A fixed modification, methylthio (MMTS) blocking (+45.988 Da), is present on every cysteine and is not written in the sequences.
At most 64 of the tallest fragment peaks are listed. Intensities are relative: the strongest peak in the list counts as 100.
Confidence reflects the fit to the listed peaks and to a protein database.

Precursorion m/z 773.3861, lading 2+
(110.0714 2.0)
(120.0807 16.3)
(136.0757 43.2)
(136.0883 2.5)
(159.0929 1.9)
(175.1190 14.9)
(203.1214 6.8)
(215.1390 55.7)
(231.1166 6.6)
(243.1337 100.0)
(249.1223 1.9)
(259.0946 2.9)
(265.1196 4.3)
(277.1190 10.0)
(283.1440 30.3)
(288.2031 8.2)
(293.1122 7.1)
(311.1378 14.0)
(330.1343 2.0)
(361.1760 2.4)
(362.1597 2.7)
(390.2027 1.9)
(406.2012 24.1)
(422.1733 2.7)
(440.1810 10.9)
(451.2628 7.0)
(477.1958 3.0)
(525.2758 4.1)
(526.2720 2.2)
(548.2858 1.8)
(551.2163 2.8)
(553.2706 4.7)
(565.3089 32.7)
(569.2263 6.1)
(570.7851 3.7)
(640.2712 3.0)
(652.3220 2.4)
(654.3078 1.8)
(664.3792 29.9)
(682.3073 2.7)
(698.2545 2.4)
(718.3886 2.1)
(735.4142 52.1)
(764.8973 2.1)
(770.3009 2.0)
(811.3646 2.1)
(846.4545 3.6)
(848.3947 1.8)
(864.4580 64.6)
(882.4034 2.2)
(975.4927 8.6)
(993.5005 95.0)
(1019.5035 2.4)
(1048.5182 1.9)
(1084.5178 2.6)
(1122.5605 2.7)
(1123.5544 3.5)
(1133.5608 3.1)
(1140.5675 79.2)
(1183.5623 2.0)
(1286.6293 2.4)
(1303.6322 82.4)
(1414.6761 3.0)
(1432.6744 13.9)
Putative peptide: IEYFEEAVNYLR [99%]
Modifications: none; Calculated monoisotopic mass: 1544.7511 Da; Precursor error: +4.2 ppm; Share of listed intensity explained: 92%; Cleavages seen: 11 of 11; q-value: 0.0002; Observed mass: 1544.758 Da; Order taken from the database: none
Annotated peaks: 120.0807 = immonium F, 136.0757 = immonium Y, 175.1190 = y1, 215.1390 = a2, 243.1337 = b2, 249.1223 = int(FE-CO), 259.0946 = int(EE), 265.1196 = int(EY-CO), 277.1190 = int(FE), 283.1440 = int(YF-CO), 288.2031 = y2, 293.1122 = int(EY), 311.1378 = int(YF), 406.2012 = b3, 422.1733 = int(EYF-H2O), 440.1810 = int(EYF), 451.2628 = y3, 477.1958 = int(FEEA), 548.2858 = y4-NH3, 553.2706 = b4, 565.3089 = y4, 569.2263 = int(EYFE), 570.7851 = y9 2+, 652.3220 = y10 2+, 664.3792 = y5, 682.3073 = b5, 718.3886 = y6-NH3, 735.4142 = y6, 846.4545 = y7-H2O, 864.4580 = y7, 975.4927 = y8-H2O, 993.5005 = y8, 1122.5605 = y9-H2O, 1123.5544 = y9-H2O M+1, 1140.5675 = y9, 1303.6322 = y10, 1414.6761 = y11-H2O, 1432.6744 = y11

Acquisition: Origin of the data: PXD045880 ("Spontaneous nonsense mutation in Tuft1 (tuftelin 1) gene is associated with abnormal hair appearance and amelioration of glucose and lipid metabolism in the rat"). Source species: Rattus norvegicus. The enzyme used for digestion was trypsin. Mass spectrometer: Orbitrap Exploris 480. Fragmentation method: HCD.